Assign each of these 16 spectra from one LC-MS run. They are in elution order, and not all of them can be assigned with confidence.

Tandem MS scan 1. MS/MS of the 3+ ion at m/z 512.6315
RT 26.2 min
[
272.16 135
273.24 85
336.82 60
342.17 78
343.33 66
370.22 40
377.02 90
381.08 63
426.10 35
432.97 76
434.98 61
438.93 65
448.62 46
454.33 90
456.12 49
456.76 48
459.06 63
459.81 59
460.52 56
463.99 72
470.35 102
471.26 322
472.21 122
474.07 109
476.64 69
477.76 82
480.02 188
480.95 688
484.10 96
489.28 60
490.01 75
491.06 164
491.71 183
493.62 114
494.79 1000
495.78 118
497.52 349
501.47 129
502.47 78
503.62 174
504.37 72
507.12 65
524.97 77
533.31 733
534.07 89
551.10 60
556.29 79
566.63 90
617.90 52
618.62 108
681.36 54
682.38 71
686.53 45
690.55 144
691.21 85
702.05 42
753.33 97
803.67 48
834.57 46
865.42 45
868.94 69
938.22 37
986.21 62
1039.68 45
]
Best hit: none found
Observed mass: 1534.873 Da

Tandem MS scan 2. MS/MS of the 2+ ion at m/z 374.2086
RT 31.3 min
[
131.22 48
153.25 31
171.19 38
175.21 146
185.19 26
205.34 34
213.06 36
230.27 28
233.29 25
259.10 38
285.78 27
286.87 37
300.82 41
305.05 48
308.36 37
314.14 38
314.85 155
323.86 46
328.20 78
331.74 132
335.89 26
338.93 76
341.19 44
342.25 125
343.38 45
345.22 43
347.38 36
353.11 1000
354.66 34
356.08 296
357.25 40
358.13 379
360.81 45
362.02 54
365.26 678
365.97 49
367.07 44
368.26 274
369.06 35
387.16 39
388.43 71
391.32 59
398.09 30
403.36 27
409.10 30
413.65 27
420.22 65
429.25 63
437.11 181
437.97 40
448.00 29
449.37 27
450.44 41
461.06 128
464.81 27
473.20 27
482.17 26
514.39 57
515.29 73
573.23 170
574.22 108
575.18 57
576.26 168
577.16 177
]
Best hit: not identified
Observed mass: 746.403 Da

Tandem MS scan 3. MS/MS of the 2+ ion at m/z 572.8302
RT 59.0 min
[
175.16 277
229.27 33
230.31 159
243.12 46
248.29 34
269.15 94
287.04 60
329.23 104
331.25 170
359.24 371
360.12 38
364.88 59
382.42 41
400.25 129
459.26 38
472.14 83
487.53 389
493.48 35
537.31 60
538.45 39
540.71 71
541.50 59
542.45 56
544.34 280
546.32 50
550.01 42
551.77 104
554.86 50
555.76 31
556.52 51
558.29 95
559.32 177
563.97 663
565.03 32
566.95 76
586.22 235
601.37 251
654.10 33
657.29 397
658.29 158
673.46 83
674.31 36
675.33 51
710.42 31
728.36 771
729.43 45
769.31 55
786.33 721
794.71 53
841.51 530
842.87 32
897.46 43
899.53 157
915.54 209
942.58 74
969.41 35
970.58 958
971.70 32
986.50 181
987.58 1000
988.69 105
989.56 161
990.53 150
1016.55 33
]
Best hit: (+229.16)-EQVAALER
Est. probability: 0.90
Other candidates: none
Observed mass: 1143.646 Da
Assigned peaks: 970.58 -> b(7) | 728.36 -> b(5) | 786.33 -> y(7) | 563.97 -> prec-H2O^2 | 841.51 -> b(6) | 657.29 -> b(4) | 487.53 -> b(2) | 359.24 -> b(1) | 175.16 -> y(1) | 586.22 -> b(3) | 559.32 -> y(5) | 331.25 -> a(1) | 400.25 -> y(3)-NH3 | 558.29 -> a(3) | 942.58 -> a(7) | 287.04 -> y(2)-NH3 | 729.43 -> b(5) iso1 | 360.12 -> b(1) iso1 | 459.26 -> a(2) | 971.70 -> b(7) iso1 | 710.42 -> b(5)-H2O

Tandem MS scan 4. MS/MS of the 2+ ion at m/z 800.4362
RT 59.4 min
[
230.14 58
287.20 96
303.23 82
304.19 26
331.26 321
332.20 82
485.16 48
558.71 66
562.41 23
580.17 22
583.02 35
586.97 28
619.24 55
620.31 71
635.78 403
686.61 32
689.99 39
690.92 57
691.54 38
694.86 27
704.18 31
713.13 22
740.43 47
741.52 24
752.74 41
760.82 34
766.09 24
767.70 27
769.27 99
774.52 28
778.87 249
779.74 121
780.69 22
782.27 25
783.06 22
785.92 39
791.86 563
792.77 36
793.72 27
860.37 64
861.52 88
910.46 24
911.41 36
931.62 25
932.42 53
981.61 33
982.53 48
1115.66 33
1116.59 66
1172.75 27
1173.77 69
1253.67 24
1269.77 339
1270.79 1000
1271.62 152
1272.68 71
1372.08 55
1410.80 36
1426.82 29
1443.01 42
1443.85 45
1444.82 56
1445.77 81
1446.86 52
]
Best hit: (+229.16)-TPGPSAGLAGGSATAR
Est. probability: 0.95
Other candidates: none
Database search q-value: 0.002 | Observed mass: 1598.858 Da
Assigned peaks: 791.86 -> prec-H2O^2 | 635.78 -> y(15)^2 | 1269.77 -> y(15) | 331.26 -> b(1) | 769.27 -> a(7) | 303.23 -> a(1) | 860.37 -> y(10) | 619.24 -> y(7) | 485.16 -> b(3) | 740.43 -> b(6) | 981.61 -> b(9) | 1115.66 -> y(13) | 586.97 -> y(14)^2 | 1172.75 -> y(14) | 931.62 -> y(11) | 910.46 -> b(8) | 1253.67 -> b(13) | 741.52 -> b(6) iso1 | 562.41 -> y(6)

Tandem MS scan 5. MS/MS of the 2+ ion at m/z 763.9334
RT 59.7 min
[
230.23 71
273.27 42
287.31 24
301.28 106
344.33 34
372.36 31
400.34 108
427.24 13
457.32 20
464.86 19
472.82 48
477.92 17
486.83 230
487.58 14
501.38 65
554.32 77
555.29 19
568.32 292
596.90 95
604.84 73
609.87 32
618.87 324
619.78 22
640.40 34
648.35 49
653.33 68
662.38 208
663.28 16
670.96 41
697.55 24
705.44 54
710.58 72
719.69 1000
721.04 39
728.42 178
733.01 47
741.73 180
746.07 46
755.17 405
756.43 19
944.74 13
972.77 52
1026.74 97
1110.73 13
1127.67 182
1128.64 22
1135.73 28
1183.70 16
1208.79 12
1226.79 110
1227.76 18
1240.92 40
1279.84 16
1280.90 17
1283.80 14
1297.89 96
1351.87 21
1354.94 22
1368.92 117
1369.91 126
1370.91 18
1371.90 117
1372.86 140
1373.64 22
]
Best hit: none found
Observed mass: 1525.852 Da

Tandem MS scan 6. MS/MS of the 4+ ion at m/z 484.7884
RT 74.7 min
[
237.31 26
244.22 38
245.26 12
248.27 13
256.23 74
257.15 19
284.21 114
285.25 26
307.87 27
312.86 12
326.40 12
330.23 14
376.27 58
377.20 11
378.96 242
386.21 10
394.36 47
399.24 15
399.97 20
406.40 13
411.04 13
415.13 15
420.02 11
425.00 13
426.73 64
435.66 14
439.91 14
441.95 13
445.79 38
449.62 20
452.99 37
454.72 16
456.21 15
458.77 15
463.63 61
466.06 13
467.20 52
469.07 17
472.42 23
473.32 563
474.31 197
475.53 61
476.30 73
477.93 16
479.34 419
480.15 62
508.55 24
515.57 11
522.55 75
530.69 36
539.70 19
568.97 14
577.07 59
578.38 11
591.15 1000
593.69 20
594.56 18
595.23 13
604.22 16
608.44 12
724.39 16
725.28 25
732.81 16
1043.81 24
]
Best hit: (+229.16)-RPGIQYVHPWPK(+229.16)
Est. probability: 0.90
Other candidates: none
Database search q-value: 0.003 | Observed mass: 1935.124 Da
Assigned peaks: 591.15 -> b(8)^2 | 473.32 -> y(2) | 378.96 -> y(4)^2 | 474.31 -> y(2) iso1 | 376.27 -> y(1) | 237.31 -> y(2)^2 | 1043.81 -> b(7) | 377.20 -> y(1) iso1

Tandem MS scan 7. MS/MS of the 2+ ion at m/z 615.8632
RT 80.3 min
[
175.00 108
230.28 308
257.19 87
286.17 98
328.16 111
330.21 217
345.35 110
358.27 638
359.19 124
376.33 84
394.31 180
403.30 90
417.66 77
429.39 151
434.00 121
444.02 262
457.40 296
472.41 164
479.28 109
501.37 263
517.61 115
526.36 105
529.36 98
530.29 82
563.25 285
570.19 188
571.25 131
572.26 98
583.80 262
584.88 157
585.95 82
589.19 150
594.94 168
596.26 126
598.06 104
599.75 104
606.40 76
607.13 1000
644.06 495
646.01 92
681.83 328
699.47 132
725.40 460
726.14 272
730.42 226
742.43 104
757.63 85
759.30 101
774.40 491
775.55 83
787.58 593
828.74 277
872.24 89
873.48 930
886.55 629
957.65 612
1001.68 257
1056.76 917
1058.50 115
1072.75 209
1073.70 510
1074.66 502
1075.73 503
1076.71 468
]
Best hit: (+229.16)-QVC(+57.02)LGVAVR
Est. probability: 0.95
Other candidates: none
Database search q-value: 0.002 | Observed mass: 1229.712 Da
Assigned peaks: 607.13 -> prec-H2O^2 | 873.48 -> y(8) | 1056.76 -> b(8) | 358.27 -> b(1) | 886.55 -> b(6) | 957.65 -> b(7) | 787.58 -> b(5) | 774.40 -> y(7) | 457.40 -> b(2) | 501.37 -> y(5) | 730.42 -> b(4) | 330.21 -> a(1) | 429.39 -> a(2) | 359.19 -> b(1) iso1 | 328.16 -> y(3)-NH3 | 345.35 -> y(3) | 175.00 -> y(1) | 257.19 -> y(2)-NH3 | 775.55 -> y(7) iso1

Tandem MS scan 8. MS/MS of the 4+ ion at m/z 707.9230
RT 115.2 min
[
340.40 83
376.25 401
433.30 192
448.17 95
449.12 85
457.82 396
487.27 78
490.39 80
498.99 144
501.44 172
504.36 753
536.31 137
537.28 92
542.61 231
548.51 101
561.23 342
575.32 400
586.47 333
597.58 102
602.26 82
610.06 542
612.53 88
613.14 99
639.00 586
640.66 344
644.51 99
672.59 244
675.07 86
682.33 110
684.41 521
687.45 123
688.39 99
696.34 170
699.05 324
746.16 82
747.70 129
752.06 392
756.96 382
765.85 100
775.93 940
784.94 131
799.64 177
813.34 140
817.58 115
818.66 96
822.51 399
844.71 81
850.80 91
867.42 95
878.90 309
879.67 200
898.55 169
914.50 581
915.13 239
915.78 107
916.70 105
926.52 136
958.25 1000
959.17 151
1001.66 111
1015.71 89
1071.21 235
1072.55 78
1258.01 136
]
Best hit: (+229.16)-SSK(+229.16)PGLSNISTIIASPEIAQK(+229.16)
Est. probability: 0.99
Other candidates: none
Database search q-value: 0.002 | Observed mass: 2827.663 Da
Assigned peaks: 958.25 -> b(15)^2 | 504.36 -> y(2) | 914.50 -> y(6) | 376.25 -> y(1) | 575.32 -> y(3) | 822.51 -> b(12)^2 | 457.82 -> y(6)^2 | 756.96 -> b(11)-H2O^2 | 878.90 -> b(13)^2 | 1071.21 -> b(17)^2 | 501.44 -> y(7)^2 | 898.55 -> b(5)-NH3 | 817.58 -> y(5) | 1001.66 -> y(7) | 765.85 -> b(11)^2 | 688.39 -> y(4) | 487.27 -> y(2)-NH3 | 1072.55 -> y(8)

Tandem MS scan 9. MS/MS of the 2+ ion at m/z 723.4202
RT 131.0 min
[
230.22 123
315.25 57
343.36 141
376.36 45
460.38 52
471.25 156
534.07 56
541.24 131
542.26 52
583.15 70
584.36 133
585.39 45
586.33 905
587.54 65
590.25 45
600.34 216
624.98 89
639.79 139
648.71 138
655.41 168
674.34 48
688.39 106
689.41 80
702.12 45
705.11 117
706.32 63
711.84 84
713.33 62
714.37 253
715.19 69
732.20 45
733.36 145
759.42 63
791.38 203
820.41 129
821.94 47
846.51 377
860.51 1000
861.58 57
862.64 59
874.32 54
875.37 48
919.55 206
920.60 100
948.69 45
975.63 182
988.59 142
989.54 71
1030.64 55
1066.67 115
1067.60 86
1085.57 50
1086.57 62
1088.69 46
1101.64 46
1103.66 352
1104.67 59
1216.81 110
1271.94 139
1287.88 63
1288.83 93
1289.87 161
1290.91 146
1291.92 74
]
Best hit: (+229.16)-IQDFLPSLGAR
Est. probability: 0.98
Other candidates: none
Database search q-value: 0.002 | Observed mass: 1444.826 Da
Assigned peaks: 860.51 -> y(8) | 586.33 -> b(3) | 846.51 -> b(5) | 1103.66 -> y(10) | 714.37 -> prec-H2O^2 | 600.34 -> y(6) | 975.63 -> y(9) | 471.25 -> b(2) | 733.36 -> b(4) | 343.36 -> b(1) | 1271.94 -> b(10) | 1086.57 -> y(10)-NH3 | 713.33 -> y(7) | 1104.67 -> y(10) iso1 | 861.58 -> y(8) iso1 | 315.25 -> a(1) | 1030.64 -> b(7) | 1085.57 -> y(10)-H2O

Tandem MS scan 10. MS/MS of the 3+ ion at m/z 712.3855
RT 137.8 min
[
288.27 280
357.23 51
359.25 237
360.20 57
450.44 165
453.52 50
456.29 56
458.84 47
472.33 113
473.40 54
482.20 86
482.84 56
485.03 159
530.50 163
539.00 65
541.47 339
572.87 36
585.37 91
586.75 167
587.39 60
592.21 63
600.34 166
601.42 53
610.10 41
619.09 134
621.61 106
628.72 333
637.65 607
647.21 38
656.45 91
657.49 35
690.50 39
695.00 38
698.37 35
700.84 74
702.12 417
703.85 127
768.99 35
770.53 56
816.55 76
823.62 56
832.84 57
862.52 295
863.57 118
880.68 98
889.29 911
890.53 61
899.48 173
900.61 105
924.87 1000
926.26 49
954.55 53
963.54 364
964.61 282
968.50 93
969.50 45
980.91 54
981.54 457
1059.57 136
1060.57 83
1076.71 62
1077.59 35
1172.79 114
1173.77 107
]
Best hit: unassigned
Observed mass: 2134.135 Da

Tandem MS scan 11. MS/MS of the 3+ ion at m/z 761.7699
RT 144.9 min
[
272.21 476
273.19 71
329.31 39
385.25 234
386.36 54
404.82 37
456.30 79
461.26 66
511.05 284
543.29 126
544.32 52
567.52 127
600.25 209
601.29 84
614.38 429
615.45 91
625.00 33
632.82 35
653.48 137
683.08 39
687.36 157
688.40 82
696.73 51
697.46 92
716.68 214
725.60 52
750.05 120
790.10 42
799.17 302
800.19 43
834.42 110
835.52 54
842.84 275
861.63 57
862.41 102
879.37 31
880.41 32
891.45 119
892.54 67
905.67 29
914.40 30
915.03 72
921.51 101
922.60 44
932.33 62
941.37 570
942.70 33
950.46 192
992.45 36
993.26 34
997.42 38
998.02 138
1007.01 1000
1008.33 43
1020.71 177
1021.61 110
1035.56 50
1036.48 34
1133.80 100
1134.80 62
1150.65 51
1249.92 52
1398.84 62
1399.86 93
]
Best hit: no confident match
Observed mass: 2282.288 Da

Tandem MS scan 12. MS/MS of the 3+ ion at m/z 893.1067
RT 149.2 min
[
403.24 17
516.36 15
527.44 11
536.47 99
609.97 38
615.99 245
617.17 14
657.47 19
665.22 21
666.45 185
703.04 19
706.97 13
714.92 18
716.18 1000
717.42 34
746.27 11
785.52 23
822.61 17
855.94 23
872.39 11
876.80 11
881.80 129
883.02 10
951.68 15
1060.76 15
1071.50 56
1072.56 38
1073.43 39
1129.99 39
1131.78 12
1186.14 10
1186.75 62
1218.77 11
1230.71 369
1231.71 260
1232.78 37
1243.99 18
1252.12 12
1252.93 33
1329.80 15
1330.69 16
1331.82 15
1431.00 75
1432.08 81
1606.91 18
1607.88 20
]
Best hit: (+229.16)-LSELISGMAC(+57.02)LSDPPTDSDQGVR
Est. probability: 0.90
Other candidates: none
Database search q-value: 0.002 | Observed mass: 2676.298 Da
Assigned peaks: 536.47 -> y(10)^2 | 1186.75 -> y(11) | 1071.50 -> y(10) | 1072.56 -> y(10) iso1 | 785.52 -> b(5)

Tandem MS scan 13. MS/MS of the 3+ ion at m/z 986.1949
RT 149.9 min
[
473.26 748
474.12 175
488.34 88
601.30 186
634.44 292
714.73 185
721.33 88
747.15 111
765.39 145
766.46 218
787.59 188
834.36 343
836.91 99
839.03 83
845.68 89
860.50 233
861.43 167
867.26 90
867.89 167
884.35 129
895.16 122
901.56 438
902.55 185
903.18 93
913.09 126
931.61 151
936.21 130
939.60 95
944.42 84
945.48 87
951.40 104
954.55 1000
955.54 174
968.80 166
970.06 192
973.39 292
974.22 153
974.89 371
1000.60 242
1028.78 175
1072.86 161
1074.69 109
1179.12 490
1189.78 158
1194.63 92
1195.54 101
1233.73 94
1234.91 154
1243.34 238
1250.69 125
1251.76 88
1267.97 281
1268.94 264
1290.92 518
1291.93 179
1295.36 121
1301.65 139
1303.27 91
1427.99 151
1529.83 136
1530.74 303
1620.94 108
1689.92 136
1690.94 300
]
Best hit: unassigned
Observed mass: 2955.563 Da

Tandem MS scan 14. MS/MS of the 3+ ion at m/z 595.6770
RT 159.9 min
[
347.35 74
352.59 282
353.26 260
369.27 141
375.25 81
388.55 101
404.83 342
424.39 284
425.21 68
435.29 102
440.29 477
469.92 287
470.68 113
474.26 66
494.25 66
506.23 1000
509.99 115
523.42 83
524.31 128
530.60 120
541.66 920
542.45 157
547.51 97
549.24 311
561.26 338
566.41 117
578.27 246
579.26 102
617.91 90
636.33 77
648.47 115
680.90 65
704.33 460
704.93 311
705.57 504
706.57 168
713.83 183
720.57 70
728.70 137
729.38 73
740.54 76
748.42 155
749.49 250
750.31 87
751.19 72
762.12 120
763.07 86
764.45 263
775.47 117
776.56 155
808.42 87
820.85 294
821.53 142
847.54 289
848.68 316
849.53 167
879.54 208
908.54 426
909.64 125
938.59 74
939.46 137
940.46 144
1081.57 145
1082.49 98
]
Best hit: (+229.16)-LYELVYAPLFATR
Est. probability: 0.85
Other candidates: none
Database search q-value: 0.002 | Observed mass: 1784.009 Da
Assigned peaks: 506.23 -> b(2) | 541.66 -> b(7)^2 | 704.33 -> y(6) | 847.54 -> b(5) | 469.92 -> y(8)^2 | 352.59 -> y(6)^2 | 748.42 -> b(4) | 1081.57 -> b(7) | 775.47 -> y(7) | 388.55 -> y(7)^2 | 1082.49 -> b(7) iso1 | 347.35 -> y(3) | 938.59 -> y(8) | 494.25 -> y(4)

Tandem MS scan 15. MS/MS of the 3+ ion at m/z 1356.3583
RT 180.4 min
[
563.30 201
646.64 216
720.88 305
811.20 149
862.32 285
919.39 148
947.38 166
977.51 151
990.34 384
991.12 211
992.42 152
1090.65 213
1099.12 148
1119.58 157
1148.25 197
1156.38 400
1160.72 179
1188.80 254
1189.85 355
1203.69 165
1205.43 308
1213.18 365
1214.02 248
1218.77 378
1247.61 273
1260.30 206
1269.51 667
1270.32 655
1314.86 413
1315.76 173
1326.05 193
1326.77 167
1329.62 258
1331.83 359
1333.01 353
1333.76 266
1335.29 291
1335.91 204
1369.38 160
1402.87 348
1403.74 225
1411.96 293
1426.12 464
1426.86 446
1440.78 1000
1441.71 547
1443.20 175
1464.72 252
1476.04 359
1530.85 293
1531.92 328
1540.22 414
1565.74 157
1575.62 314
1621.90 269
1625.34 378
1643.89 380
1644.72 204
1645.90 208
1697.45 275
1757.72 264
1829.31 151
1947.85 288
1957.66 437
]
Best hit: (+229.16)-IGYIGEINVHDPTPDQC(+57.02)TALIQAIVEAVSSENEVR
Est. probability: 0.90
Other candidates: none
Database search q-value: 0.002 | Observed mass: 4066.053 Da
Assigned peaks: 1269.51 -> b(21)^2 | 1156.38 -> b(19)^2 | 990.34 -> y(9) or b(16)^2 | 1643.89 -> y(15) | 1218.77 -> y(11) | 1331.83 -> y(12) | 1333.01 -> y(12) iso1 | 1402.87 -> y(13) | 1531.92 -> y(14) iso1 | 720.88 -> b(11)^2 | 1530.85 -> y(14) | 862.32 -> b(6) | 1621.90 -> b(13)-NH3 | 1188.80 -> b(9) | 1403.74 -> y(13) iso1 | 646.64 -> y(5) | 1260.30 -> b(21)-H2O^2 | 1644.72 -> y(15) iso1 | 563.30 -> b(3) | 1326.05 -> b(10) | 1160.72 -> a(9) | 1203.69 -> b(20)-H2O^2 | 1119.58 -> y(10) | 919.39 -> y(8)

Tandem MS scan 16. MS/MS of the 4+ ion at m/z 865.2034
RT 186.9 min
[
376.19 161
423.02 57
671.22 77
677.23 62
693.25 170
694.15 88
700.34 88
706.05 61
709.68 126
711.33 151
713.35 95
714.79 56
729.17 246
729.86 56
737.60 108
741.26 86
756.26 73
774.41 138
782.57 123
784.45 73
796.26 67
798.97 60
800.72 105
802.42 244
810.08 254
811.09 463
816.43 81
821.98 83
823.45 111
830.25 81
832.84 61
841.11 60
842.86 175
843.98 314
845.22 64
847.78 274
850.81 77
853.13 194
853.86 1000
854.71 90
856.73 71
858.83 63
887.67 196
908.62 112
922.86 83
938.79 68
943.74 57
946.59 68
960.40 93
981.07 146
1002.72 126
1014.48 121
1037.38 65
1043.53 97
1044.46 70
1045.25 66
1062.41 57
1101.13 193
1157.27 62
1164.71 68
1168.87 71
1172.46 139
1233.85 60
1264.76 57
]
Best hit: (+229.16)-ATEDGAPALMQAAWMGLTNLAALSPENQK(+229.16)
Est. probability: 0.90
Other candidates: none
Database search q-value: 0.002 | Observed mass: 3456.784 Da
Assigned peaks: 887.67 -> b(15)^2 | 842.86 -> y(14)^2 | 376.19 -> y(1) | 1172.46 -> b(21)^2 | 774.41 -> b(6) | 908.62 -> y(15)^2 | 821.98 -> b(14)^2 | 756.26 -> b(6)-H2O

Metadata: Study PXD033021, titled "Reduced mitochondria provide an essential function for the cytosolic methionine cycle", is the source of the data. The analysed material came from Paratrimastix pyriformis. The sample: material: cells; tmt channels: differential centrifugation subcellular fractions (LOPIT). Protease used: trypsin. Mass spectrometer: Orbitrap Fusion. Fragmentation method: CID. Fragment m/z values are accurate only to about 0.5.